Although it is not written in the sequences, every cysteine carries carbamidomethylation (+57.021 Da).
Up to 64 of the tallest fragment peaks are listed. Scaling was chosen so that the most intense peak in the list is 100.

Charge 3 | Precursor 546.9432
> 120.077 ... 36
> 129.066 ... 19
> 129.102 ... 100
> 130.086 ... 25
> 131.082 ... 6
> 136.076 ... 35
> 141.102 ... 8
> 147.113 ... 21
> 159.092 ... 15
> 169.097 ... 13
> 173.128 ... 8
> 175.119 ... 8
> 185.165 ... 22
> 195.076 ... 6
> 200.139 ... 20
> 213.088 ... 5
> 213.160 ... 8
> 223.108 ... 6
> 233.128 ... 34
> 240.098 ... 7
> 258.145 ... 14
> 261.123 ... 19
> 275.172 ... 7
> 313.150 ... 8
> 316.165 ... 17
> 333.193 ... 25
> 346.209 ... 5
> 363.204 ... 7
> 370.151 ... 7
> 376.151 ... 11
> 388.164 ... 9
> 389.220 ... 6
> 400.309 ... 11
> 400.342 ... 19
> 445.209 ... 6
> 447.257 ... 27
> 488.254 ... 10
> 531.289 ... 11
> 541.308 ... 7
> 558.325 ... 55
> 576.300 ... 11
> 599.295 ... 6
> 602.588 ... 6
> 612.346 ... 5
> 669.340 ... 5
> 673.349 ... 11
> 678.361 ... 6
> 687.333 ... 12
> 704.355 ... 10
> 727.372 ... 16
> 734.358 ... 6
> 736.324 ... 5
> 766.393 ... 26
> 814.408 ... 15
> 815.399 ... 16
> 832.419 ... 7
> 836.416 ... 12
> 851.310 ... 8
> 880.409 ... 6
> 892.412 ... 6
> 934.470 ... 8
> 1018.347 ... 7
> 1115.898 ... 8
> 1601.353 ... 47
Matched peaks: 147.113 -> y1; 275.172 -> y2; 346.209 -> y3; 447.257 -> y4; 576.300 -> y5; 704.355 -> y6; 832.419 -> y7; 200.139 -> b2; 363.204 -> b3; 531.289 -> b5; 678.361 -> b6; 129.102 -> y1-H2O; 130.086 -> y1-NH3; 258.145 -> y2-NH3; 687.333 -> y6-NH3; 814.408 -> y7-H2O; 316.165 -> PAF internal; 389.220 -> KYP internal; 445.209 -> PAFE internal; 136.076 -> Imm-Y
Best hit: AKYPAFEQQETAQK
Confidence in the match: almost certain, 99%
Modifications: none
Monoisotopic mass: 1637.8049 Da
Matched intensity: 38%
Bond coverage: 11 of 13
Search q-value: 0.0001
Measured neutral mass: 1637.808 Da

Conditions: The specimen is from Schistosoma mansoni. Sample details: material: esophageal fragment; time: adult, 45 days after mouse infection. Protease: trypsin.